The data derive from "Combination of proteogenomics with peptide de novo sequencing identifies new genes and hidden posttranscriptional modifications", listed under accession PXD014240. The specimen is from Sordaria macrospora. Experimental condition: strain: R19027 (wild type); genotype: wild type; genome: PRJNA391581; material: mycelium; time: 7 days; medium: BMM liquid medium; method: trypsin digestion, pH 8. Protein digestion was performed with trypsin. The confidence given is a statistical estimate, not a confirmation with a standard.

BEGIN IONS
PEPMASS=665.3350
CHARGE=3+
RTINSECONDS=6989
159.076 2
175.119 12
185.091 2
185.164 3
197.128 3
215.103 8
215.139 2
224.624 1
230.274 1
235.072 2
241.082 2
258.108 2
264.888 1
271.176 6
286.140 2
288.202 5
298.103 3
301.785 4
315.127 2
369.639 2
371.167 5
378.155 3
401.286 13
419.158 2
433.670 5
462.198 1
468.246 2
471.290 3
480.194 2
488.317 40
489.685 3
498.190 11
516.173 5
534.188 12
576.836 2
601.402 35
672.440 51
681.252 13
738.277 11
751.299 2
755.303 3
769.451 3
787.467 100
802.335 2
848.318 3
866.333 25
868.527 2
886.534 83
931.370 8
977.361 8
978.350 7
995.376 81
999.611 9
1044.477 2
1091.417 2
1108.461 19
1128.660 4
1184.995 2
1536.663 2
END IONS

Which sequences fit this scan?
* DPSSM[Oxidation]FGQEIVDALSIIR: high, 98%

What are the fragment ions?
y1 175.119; y2 288.202; y3 401.286; y4 488.317; y5 601.402; y6 672.440; y7 787.467; y8 886.534; y9 999.611; y10 1128.660; b5 534.188; b6 681.252; b7 738.277; b8 866.333; b9 995.376; b10 1108.461; y2-NH3 271.176; y4-NH3 471.290; y7-H2O 769.451; y8-H2O 868.527; b5-H2O 516.173; b8-CH4SO 802.335; b8-H2O 848.318; b9-H2O 977.361; b9-NH3 978.350; a2 185.091; internal VD 215.103; internal SM[Oxidation] 235.072; internal QE 258.108; internal VDA 286.140; internal GQE 315.127; internal PSSM[Oxidation] 419.158; internal FGQE 462.198; internal M[Oxidation]FGQ 480.194

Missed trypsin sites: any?
No.

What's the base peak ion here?
Ion y7 is the peak at m/z 787.467: the last 7 residues (DALSIIR), charge 1+.

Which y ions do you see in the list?
y1, y2, y3, y4, y5, y6, y7, y8, y9 and y10.

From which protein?
TATA-binding protein-associated factor mot1 (SMACR_02000, A0A8S8ZLZ6), residues 1088 to 1105.